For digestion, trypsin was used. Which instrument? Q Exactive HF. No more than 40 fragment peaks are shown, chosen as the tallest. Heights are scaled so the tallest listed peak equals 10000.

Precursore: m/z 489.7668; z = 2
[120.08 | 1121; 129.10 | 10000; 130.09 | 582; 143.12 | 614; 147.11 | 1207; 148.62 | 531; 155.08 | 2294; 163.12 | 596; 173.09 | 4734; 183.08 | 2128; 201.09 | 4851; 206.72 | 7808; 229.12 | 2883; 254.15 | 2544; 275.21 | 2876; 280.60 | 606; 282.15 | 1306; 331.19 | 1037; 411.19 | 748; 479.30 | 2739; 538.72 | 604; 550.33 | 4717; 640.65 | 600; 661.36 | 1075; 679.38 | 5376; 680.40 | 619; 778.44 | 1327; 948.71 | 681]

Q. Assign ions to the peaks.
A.
147.11 y1
275.21 y2
479.30 y4
550.33 y5
679.38 y6
778.44 y7
129.10 y1-H2O
130.09 y1-NH3
661.36 y6-H2O
331.19 y6-H2O 2+
183.08 b2-H2O
282.15 b3-H2O
411.19 b4-H2O
173.09 a2
229.12 internal VE
120.08 imm F

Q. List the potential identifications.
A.
1. EAVEAGFKK: 99%

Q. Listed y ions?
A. y1, y2, y4, y5, y6 and y7.

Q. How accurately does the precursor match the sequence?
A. Computed m/z 489.7664, giving +0.9 ppm error.